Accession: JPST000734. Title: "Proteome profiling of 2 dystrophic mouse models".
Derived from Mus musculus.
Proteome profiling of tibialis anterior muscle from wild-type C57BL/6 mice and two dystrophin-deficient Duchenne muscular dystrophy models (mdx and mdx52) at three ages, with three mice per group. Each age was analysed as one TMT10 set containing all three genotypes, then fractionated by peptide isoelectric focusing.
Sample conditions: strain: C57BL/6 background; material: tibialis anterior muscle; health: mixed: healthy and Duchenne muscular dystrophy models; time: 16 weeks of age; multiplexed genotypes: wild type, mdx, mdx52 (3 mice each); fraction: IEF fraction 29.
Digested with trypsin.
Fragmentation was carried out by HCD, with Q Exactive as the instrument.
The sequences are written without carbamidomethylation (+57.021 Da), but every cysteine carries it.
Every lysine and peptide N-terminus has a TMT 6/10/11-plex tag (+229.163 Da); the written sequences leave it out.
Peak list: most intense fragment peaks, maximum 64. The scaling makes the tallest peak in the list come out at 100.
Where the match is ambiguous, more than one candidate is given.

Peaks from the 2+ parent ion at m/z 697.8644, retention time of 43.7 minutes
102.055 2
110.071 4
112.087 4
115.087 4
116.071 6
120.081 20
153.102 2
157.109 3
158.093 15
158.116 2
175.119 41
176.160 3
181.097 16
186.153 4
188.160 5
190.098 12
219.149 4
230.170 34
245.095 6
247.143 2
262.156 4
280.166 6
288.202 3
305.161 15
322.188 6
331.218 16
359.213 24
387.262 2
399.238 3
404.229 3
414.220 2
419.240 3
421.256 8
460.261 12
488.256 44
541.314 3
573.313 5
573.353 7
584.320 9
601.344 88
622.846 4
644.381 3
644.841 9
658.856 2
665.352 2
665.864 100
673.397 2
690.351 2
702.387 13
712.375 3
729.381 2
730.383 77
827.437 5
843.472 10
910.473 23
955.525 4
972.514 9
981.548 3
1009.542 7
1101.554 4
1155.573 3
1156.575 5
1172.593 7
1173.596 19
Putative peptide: EELEPM[Oxidation]VFR, 99%
Monoisotopic mass: 1393.7114 Da
Precursor mass error: +2.0 ppm
Backbone bonds with an ion: 8 of 8
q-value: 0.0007
Species: Mus musculus
Annotation: Imm-E 102.055; Imm-R-NH3 112.087; Imm-F 120.081; y1-H2O 157.109; y1-NH3 158.093; y1 175.119; internal VF-CO 219.149; cleaved tag 230.170; internal PM[Oxidation] 245.095; internal VF 247.143; y2-NH3 305.161; y2 322.188; a1 331.218; b1 359.213; y3-NH3 404.229; y3 421.256; a2 460.261; b2 488.256; b3 601.344; prec-CH4SO++ 665.864; a4 702.387; b4-H2O 712.375; b4 730.383; b5 827.437; y7-CH4SO 843.472; b6-CH4SO 910.473; y8-CH4SO 972.514; b7-CH4SO 1009.542